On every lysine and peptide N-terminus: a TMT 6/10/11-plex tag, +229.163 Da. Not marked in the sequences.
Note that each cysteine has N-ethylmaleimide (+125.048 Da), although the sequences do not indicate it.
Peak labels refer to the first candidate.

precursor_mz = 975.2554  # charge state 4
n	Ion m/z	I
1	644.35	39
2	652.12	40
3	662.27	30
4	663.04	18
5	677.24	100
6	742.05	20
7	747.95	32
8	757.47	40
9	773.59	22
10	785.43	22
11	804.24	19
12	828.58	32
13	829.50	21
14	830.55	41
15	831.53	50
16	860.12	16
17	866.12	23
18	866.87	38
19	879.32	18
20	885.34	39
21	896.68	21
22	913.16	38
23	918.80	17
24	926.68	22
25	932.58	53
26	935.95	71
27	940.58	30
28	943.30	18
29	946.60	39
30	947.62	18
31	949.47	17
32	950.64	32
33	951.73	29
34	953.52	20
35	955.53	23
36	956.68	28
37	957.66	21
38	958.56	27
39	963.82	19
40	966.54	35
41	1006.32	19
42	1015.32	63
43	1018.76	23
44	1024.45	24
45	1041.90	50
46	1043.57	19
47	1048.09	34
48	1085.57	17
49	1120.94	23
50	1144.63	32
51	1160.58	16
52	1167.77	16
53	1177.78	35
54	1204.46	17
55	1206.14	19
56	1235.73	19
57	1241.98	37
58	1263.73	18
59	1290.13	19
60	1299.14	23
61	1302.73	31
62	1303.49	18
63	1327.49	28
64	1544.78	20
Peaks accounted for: 644.35: y5, 757.47: y6, 828.58: y7, 956.68: y8, 1043.57: y9, 1144.63: y10, 1544.78: y15, 935.95: y18++, 773.59: b10++, 830.55: b11++, 1120.94: b16++, 747.95: b16+++, 1177.78: b17++, 1206.14: b18++, 1327.49: b21++, 885.34: b21+++, 1024.45: b25+++, 652.12: b8++ or y12++, 785.43: b17+++ or y22+++, 866.12: y24+++ or b20+++, 1048.09: y29+++ or b26+++, 1241.98: y23++ or b31+++, 1302.73: y12 or b8, 957.66: y8 13C
Suggested sequence: KAVLAS[Formyl]MDNENMHTPDIGGQGTTSQAIQDIIR, probability 70%
Precursor neutral mass: 3896.992 Da

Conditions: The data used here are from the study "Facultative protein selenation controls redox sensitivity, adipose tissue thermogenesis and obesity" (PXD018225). In terms of species, the sample is from Mus musculus. Proteins were proteolysed with trypsin. The measurements used LTQ Orbitrap Velos as the mass spectrometer and CID for fragmentation. Fragment m/z values are accurate only to about 0.5.